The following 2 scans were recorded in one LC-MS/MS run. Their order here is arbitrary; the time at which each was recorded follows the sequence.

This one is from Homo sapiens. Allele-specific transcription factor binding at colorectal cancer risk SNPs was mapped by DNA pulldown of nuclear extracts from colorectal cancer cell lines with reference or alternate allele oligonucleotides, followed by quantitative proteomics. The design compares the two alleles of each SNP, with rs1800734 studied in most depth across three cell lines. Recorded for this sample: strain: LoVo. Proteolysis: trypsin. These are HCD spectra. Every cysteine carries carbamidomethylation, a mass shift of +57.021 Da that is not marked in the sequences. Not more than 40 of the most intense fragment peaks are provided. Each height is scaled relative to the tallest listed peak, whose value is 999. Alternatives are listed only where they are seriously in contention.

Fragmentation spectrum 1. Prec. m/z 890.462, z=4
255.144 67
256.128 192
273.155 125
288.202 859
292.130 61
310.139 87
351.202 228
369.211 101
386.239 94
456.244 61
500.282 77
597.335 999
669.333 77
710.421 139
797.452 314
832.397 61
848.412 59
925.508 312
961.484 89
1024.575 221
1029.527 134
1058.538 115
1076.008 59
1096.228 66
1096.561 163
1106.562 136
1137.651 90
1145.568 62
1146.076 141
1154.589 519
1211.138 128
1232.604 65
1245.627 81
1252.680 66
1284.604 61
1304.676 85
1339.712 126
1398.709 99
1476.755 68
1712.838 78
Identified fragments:
288.202,y2
500.282,y4
597.335,y5
710.421,y6
797.452,y7
925.508,y8
1024.575,y9
1137.651,y10
1252.680,y11
1339.712,y12
1476.755,y13
1154.589,y20²⁺
1211.138,y21²⁺
961.484,y26³⁺
1029.527,y28³⁺
1058.538,y29³⁺
1096.228,y30³⁺
273.155,b2
386.239,b3
1146.076,y20-NH3²⁺
255.144,b2-H2O
256.128,b2-NH3
369.211,b3-NH3
456.244,b4-NH3
1145.568,b21-NH3²⁺
292.130,SGF internal
310.139,PPD internal
669.333,PHTGYI internal
1096.561,y30³⁺ 13C
Possible peptides: {"(+43.01)-KTLSGFSSTSVLPHTGYIYHSDIVQSLPPDLR": "high, 99%"}
tR = 163.9 min

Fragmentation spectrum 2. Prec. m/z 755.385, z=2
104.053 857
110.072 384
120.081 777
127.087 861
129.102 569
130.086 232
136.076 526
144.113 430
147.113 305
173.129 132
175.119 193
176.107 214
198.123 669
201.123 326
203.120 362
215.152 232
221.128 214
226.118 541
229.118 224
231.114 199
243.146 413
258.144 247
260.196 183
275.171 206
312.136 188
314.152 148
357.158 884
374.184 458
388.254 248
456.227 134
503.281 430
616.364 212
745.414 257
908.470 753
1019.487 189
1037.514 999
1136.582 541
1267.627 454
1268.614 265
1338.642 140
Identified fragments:
147.113,y1
275.171,y2
388.254,y3
503.281,y4
616.364,y5
745.414,y6
908.470,y7
1037.514,y8
1136.582,y9
1267.627,y10
243.146,b2
374.184,b3
129.102,y1-H2O
130.086,y1-NH3
258.144,y2-NH3
226.118,b2-NH3
357.158,b3-NH3
456.227,b4-NH3
144.113,a1
215.152,a2
201.123,VE-CO internal
203.120,MV-CO internal
229.118,VE internal
231.114,MV internal
104.053,imm M
136.076,imm Y
Possible peptides: {"(+43.01)-KAMVEYEIDLQK": "high, 99%"}
tR = 81.9 min